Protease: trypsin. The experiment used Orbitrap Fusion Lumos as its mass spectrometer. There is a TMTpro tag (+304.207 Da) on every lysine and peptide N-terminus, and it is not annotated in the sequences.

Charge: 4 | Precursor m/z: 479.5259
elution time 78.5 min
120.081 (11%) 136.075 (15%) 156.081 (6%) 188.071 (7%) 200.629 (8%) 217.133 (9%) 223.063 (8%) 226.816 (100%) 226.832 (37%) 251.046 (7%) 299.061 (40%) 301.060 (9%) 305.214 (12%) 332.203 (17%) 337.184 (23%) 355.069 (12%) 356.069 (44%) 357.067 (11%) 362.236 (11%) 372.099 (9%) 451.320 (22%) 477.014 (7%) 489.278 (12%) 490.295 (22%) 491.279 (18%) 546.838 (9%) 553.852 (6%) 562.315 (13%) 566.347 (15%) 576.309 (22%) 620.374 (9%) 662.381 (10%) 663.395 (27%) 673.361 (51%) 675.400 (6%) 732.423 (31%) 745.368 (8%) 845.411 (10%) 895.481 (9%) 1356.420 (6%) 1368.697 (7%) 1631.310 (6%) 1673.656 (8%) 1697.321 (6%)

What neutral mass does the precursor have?
A neutral mass of 1914.074 Da follows from (m/z − 1.00728) × 4.

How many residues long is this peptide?
Its length is 11 residues.

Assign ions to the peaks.
732.423 = b4, 663.395 = y3, 490.295 = b2, 451.320 = y1, 332.203 = y3^2, 136.075 = imm(Y), 566.347 = y2, 305.214 = cleaved tag, 120.081 = imm(F), 362.236 = b1, 895.481 = b5

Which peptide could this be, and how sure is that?
GQIEYIPFPDK [almost certain]

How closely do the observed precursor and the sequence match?
Calculated m/z 479.5260 implies an error of -0.2 ppm.

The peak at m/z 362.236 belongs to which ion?
Peak m/z 362.236 -> b1: the first residue (G), charge 1+.